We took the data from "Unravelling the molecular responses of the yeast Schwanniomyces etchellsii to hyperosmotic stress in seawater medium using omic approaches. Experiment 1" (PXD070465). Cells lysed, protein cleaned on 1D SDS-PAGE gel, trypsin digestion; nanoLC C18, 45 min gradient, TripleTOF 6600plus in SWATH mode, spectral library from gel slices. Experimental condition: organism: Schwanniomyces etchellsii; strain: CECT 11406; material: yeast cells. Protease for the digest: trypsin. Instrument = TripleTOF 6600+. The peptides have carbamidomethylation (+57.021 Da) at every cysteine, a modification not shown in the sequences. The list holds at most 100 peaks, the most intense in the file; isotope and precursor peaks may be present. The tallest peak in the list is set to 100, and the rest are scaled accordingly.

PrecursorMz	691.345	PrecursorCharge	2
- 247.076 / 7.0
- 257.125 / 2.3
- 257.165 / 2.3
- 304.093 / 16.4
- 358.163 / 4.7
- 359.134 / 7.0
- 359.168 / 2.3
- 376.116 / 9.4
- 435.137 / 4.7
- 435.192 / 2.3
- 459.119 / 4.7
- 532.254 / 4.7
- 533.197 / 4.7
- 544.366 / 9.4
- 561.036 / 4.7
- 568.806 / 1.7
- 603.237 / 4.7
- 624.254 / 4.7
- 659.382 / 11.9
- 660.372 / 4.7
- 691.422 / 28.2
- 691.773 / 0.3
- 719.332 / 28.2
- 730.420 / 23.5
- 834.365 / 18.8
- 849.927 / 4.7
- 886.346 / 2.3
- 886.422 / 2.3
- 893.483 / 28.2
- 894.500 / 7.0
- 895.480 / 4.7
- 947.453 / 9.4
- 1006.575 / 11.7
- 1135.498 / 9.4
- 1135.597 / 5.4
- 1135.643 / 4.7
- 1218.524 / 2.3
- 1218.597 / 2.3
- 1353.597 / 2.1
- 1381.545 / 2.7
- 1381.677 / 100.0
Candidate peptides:
1) MDELYADLQKR (high)
PTMs: none
Molecular formula: C59H96N16O20S
Calculated mass: 1380.6708 Da
Bond coverage: 6 of 10
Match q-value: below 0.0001
Order taken from the database: M1-D2, L8-R11
What each peak is: y4 = 544.366, y5 = 659.382, y6 = 730.420, y7 = 893.483, y8 = 1006.575, y9 = 1135.597, b2 = 247.076, b3 = 376.116, precursor = 1381.677, int(DEL) = 358.163, int(DEL) iso1 = 359.168